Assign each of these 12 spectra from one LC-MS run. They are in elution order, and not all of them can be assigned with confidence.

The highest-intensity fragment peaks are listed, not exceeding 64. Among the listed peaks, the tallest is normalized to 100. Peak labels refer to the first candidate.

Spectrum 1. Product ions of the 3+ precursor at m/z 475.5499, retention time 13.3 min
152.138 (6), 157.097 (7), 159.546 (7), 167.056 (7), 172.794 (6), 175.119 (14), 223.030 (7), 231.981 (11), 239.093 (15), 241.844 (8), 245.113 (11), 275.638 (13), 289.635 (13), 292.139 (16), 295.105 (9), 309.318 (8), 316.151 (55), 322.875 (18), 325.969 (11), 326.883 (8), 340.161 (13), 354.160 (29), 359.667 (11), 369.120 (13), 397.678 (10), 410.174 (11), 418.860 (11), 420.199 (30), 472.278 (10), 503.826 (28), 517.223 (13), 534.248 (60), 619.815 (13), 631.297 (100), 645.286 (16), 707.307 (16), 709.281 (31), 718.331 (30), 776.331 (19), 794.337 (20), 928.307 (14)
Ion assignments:
631.30 y_5
534.25 y_4
316.15 y_5^2+
718.33 y_6
420.20 b_4
354.16 b_7^2+
794.34 b_8
776.33 b_8-18
707.31 b_7
292.14 b_3
175.12 y_1
517.22 y_4-17
289.64 b_6^2+
359.67 y_6^2+
245.11 b_5-18^2+
397.68 b_8^2+
Match: PGHQSAESPNMNR (90%)

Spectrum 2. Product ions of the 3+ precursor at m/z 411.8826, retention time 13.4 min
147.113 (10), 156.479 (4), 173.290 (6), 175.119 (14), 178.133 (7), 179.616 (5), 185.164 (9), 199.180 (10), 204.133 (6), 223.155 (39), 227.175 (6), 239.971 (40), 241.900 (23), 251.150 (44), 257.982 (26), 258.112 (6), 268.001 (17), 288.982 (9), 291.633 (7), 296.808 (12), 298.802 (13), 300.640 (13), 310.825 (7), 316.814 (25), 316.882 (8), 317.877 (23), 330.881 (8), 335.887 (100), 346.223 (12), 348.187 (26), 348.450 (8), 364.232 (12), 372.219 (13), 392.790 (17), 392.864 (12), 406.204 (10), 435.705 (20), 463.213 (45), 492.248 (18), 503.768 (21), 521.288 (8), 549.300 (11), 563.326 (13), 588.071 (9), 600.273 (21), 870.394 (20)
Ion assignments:
251.15 b_2
223.16 a_2
435.71 y_8^2+
870.39 y_8
492.25 y_9^2+
364.23 b_3
346.22 b_3-18
147.11 y_1
406.20 p-17^3+
204.13 y_2
Match: HLIMAVDYSGK (75%)

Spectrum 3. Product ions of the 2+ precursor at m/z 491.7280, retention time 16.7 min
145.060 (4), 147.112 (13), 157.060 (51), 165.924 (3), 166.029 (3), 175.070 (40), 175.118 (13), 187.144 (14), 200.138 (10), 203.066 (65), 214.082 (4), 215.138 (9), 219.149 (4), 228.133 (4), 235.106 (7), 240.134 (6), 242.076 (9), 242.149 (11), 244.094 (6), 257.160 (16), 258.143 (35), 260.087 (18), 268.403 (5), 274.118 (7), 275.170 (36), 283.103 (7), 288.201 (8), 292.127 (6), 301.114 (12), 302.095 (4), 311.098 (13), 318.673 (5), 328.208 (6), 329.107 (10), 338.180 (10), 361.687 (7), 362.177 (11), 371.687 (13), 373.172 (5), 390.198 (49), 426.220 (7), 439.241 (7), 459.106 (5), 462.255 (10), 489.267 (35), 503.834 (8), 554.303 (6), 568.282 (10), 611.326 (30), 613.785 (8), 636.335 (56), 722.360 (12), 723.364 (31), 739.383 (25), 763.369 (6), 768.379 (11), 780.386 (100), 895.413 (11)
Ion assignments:
780.39 y_7
203.07 b_2
636.34 y_5
390.20 y_3
175.07 a_2
275.17 y_2
258.14 y_2-17
489.27 y_4
723.36 y_6
260.09 b_3
257.16 y_2-18
147.11 y_1
895.41 y_8
329.11 b_4-18
242.08 b_3-18
235.11 SF internal
274.12 GSF-18 internal
292.13 GSF internal
763.37 y_7-17
244.09 DQ internal
373.17 y_3-17
318.67 y_5^2+
145.06 GS internal
Match: SDGSFVDQK (99%)

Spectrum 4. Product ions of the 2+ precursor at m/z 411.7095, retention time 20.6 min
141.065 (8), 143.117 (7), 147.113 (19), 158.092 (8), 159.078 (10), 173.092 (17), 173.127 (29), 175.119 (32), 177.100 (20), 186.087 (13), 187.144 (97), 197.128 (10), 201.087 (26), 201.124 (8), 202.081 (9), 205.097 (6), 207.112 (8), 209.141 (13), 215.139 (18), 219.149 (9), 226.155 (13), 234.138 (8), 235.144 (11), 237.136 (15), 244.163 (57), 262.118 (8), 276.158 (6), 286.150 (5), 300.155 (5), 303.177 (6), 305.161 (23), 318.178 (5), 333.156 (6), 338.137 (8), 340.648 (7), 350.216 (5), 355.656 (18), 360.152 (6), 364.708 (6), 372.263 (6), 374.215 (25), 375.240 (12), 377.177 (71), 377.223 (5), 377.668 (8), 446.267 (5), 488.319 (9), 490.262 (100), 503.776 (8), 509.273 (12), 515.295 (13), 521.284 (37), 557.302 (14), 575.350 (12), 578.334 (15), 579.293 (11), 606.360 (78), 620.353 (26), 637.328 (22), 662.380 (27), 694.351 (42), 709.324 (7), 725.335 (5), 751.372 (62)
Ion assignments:
490.26 y_4
377.18 y_3
751.37 y_7
694.35 y_6
175.12 y_1
305.16 a_4
637.33 y_5
186.09 b_3
158.09 a_3
262.12 GGF internal
360.15 y_3-17
333.16 b_4
318.18 GFI internal
Match: AGGFISDR (99%)

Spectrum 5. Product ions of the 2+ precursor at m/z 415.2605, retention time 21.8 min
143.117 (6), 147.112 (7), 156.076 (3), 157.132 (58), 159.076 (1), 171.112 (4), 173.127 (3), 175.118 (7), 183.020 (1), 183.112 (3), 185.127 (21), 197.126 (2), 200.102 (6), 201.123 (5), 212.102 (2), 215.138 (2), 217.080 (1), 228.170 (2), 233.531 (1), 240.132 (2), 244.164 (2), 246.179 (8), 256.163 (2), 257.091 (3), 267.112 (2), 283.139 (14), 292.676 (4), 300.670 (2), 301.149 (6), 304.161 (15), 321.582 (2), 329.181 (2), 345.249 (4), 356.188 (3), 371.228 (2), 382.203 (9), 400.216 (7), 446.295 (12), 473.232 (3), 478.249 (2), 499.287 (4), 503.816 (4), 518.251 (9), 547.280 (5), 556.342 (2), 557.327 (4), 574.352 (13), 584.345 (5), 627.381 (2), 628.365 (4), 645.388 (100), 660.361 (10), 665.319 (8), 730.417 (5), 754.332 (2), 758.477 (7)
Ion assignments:
645.39 y_6
157.13 a_2
185.13 b_2
283.14 AQT-18 internal
574.35 y_5
446.30 y_4
246.18 y_2
147.11 y_1
400.22 AQTV internal
758.48 y_7
301.15 AQT internal
200.10 AQ internal
201.12 TV internal
557.33 y_5-17
345.25 y_3
628.37 y_6-17
183.11 TV-18 internal
173.13 TV-28 internal
556.34 y_5-18
256.16 b_3
627.38 y_6-18
215.14 y_4-17^2+
329.18 QTV internal
228.17 a_3
371.23 y_7-17^2+
Match: ALAQTVVK (99%)

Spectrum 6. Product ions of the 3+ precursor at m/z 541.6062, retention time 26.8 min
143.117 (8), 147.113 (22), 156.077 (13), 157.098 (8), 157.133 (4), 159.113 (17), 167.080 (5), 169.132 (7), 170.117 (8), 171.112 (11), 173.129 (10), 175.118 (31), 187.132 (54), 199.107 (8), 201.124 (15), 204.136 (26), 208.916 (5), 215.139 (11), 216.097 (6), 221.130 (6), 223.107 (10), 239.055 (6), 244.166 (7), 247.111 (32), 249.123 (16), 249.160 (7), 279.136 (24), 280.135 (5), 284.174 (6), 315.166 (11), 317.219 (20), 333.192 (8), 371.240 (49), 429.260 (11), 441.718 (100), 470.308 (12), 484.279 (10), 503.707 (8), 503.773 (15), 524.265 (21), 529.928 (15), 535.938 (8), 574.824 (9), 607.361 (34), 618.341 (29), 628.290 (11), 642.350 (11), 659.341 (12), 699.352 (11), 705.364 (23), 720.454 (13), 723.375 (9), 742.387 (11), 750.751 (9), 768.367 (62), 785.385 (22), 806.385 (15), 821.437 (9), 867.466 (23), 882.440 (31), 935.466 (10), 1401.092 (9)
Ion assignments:
371.24 y_3
607.36 y_5
175.12 y_1
618.34 y_10^2+
720.45 y_6
470.31 y_4
429.26 y_7^2+
574.82 y_9^2+
535.94 p-17^3+
Match: EGSNSYQHLHVPVR (99%)

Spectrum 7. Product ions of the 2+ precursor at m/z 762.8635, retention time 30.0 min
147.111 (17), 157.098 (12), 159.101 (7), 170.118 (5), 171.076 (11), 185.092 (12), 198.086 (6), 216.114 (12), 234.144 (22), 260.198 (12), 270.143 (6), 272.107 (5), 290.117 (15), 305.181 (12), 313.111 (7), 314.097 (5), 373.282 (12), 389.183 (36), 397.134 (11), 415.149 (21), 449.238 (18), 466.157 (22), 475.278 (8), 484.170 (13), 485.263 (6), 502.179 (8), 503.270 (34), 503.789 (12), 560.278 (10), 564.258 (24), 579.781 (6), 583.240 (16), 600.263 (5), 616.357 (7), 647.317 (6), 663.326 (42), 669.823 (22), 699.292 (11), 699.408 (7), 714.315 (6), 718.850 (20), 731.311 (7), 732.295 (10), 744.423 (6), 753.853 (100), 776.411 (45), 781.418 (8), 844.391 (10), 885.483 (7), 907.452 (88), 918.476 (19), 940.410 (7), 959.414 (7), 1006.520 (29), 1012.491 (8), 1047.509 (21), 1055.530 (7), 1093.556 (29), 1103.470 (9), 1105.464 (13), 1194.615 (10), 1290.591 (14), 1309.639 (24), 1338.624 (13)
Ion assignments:
753.85 p-18^2+
907.45 y_8
776.41 y_7
663.33 y_6
1006.52 y_9
1093.56 y_10
1309.64 y_12
564.26 y_5
415.15 b_4-17
449.24 y_4
147.11 y_1
844.39 b_8-18
732.30 b_7-17
1194.62 y_11
502.18 b_5-17
731.31 b_7-18
313.11 b_3-18
198.09 b_2-18
314.10 b_3-17
600.26 b_6-18
Match: QSDTSVMIVDNSTK (98%)

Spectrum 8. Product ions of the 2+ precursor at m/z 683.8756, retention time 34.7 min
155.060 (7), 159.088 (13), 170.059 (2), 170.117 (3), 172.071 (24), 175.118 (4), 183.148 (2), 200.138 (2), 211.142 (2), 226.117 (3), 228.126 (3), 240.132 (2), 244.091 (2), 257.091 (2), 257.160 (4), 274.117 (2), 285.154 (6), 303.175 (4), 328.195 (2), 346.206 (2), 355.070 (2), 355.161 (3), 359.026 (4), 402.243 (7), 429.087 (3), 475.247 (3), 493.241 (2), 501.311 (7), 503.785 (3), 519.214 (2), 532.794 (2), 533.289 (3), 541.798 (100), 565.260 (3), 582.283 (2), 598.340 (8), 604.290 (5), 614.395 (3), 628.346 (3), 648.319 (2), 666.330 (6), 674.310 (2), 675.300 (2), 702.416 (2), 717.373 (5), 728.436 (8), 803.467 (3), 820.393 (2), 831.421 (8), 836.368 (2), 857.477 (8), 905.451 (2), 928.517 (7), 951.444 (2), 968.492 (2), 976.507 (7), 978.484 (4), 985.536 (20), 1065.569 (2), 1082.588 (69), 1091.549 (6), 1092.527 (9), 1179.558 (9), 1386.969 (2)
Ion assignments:
541.80 y_10^2+
1082.59 y_10
172.07 b_2
985.54 y_9
598.34 y_11^2+
728.44 y_6
857.48 y_7
928.52 y_8
501.31 y_4
402.24 y_3
285.15 b_3
257.16 a_3
303.18 y_2
175.12 y_1
355.16 PGAE internal
614.40 y_5
226.12 PGA internal
533.29 y_10-17^2+
1065.57 y_10-17
244.09 EN internal
582.28 PGAENL internal
211.14 LP internal
532.79 y_10-18^2+
183.15 LP-28 internal
493.24 b_6-17
Match: GNLPGAENLVVQR (99%)

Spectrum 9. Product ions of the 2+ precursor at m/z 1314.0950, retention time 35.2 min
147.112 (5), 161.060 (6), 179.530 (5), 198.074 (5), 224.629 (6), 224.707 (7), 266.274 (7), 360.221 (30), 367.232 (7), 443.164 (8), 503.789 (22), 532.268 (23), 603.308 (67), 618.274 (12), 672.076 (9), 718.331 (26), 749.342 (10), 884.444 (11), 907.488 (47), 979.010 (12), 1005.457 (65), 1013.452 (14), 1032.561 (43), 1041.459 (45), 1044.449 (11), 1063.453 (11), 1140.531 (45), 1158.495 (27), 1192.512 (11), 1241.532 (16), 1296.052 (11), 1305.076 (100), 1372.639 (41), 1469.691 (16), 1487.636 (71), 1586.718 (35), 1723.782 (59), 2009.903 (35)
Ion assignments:
1305.08 p-18^2+
1487.64 y_14
603.31 y_6
1005.46 y_20^2+
1723.78 y_16
1140.53 b_13
1041.46 b_12
1372.64 y_13
1586.72 y_15
2009.90 y_20
360.22 y_3
1158.50 y_11
718.33 y_7
532.27 y_5
1469.69 b_16
1241.53 y_12-18
1013.45 a_12
618.27 b_7
1044.45 y_9
147.11 y_1
Match: ASSGLSDGSAAHVDLTGGYYDAGDNVK (90%)

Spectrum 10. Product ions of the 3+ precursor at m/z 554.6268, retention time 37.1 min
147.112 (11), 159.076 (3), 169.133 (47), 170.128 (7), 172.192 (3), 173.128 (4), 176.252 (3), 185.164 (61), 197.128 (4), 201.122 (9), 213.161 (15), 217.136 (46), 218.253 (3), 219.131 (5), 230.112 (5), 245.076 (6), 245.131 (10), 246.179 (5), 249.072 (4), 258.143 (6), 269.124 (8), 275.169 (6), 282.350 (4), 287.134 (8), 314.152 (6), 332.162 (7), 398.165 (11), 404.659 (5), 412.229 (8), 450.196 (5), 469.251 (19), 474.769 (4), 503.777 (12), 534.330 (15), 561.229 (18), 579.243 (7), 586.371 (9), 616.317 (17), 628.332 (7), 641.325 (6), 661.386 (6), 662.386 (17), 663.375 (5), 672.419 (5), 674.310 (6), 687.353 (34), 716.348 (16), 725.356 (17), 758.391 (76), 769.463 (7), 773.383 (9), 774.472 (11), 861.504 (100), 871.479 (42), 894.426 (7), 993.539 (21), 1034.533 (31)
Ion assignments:
758.39 y_7
185.16 a_2
871.48 y_8
687.35 y_6
1034.53 y_9
469.25 y_4
616.32 y_5
725.36 y_13^2+
716.35 y_13-18^2+
213.16 b_2
147.11 y_1
773.38 b_7-18
269.12 GTQ-18 internal
287.13 GTQ internal
412.23 y_3
628.33 b_6
258.14 y_2-17
275.17 y_2
450.20 GTQY internal
230.11 TQ internal
159.08 GT internal
Match: LVEGTQYIAAFGHQK (99%)

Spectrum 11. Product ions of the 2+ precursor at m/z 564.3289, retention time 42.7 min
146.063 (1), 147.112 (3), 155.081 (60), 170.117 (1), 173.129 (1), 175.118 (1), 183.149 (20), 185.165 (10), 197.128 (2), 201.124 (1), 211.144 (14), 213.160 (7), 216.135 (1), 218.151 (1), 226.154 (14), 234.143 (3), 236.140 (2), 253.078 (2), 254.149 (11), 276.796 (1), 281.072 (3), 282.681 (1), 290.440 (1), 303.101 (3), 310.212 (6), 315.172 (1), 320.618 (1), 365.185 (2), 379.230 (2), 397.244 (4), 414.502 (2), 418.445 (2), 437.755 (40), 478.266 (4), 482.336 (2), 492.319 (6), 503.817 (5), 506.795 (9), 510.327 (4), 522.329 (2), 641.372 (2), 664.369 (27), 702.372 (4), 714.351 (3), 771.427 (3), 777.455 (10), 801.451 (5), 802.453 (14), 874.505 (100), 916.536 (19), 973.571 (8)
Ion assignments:
874.51 y_8
155.08 b_2
437.76 y_8^2+
664.37 y_6
183.15 PI-28 internal
211.14 PI internal
226.15 a_3
254.15 b_3
777.46 y_7
185.17 IV-28 internal
973.57 y_9
213.16 IV internal
310.21 VPI internal
478.27 y_4
510.33 PIVSL internal
397.24 PIVS internal
234.14 y_2
147.11 y_1
197.13 PV internal
365.19 y_3
236.14 b_3-18
173.13 SL-28 internal
201.12 SL internal
216.14 y_2-18
Match: GPVPIVSLMSK (99%)

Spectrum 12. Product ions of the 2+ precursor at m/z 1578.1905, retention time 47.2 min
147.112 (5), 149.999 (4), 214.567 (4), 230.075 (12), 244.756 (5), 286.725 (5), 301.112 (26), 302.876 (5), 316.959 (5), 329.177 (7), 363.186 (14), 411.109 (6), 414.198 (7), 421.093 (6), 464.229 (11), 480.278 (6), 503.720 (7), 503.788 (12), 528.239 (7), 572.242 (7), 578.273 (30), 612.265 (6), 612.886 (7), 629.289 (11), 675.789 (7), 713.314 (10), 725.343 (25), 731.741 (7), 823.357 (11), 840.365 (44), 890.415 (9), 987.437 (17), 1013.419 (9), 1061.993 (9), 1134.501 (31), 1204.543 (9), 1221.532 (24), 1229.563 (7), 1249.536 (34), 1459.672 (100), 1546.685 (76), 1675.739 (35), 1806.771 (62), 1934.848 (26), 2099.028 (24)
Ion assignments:
1459.67 y_12
1546.69 y_13
1806.77 y_15
840.37 y_7
1675.74 y_14
1249.54 y_10
1134.50 y_9
578.27 y_5
1934.85 y_16
301.11 b_3
725.34 y_6
1221.53 b_11
987.44 y_8
363.19 y_3
230.08 b_2
629.29 b_6
464.23 y_4
823.36 y_7-17
713.31 b_7-17
414.20 b_4
528.24 b_5
329.18 LNT internal
612.27 b_6-17
147.11 y_1
Match: DNALNTTETNFQMESPLDFFDFNTSEK (99%)

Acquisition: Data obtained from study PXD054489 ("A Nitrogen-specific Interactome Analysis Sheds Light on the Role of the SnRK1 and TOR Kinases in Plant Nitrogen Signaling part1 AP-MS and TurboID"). The sample analysed here came from Arabidopsis thaliana. AP-MS: IgG magnetic bead purification of GSrhino baits, on-bead Trypsin/Lys-C digest. PL-MS: TurboID biotinylation, streptavidin enrichment under denaturing conditions, on-bead digest plus acid elution. Nano-LC on 50 cm µPAC C18 column, Q Exactive DDA top5, positive mode. Sample details: strain: PSB-D cell culture; material: cell suspension culture cells. The protease used was trypsin. Acquisition instrument: Q Exactive.